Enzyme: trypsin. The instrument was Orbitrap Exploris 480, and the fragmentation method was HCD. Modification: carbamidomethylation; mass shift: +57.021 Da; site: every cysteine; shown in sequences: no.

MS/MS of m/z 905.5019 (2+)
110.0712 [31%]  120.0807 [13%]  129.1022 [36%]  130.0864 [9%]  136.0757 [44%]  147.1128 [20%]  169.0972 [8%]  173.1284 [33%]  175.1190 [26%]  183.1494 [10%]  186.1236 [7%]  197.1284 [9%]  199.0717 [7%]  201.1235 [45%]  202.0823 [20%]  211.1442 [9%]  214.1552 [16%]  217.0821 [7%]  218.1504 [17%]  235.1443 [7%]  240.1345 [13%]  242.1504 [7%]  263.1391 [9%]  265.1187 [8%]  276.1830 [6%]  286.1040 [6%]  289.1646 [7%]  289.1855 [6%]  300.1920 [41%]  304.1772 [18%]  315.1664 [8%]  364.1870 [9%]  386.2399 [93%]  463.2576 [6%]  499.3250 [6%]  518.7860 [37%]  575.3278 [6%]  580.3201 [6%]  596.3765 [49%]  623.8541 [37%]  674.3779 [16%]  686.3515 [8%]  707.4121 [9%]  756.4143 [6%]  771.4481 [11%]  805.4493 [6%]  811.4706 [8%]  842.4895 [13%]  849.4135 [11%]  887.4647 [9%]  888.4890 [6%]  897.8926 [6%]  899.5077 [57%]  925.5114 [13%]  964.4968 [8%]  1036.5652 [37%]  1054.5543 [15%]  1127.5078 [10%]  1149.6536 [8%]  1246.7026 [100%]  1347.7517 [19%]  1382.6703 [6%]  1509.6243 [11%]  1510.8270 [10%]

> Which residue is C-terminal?
The residue is arginine (R).

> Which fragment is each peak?
110.0712 = immonium H, 136.0757 = immonium Y, 173.1284 = a2, 175.1190 = y1, 183.1494 = internal PL-CO, 201.1235 = b2, 211.1442 = internal PL, 235.1443 = internal VY-CO, 263.1391 = internal VY, 265.1187 = internal YT, 289.1646 = y2, 300.1920 = b3, 364.1870 = internal VYT, 463.2576 = b4, 518.7860 = y10^2, 575.3278 = y11^2, 623.8541 = y12^2, 674.3779 = y13^2, 771.4481 = y7, 805.4493 = y15^2, 842.4895 = y8, 899.5077 = y9, 1036.5652 = y10, 1149.6536 = y11, 1246.7026 = y12, 1347.7517 = y13, 1510.8270 = y14

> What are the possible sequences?
SIVYTPLHGAGNVLVNR [99%]

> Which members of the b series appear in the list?
b2, b3 and b4.

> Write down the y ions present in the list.
y1, y2, y7, y8, y9, y10, y11, y12, y13, y14 and y15.

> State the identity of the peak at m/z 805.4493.
The peak at m/z 805.4493 is assigned to y15^2, which represents the last 15 residues (VYTPLHGAGNVLVNR), charge 2+.

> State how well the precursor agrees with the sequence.
The deviation from the calculated m/z of 905.5021 is -0.3 ppm.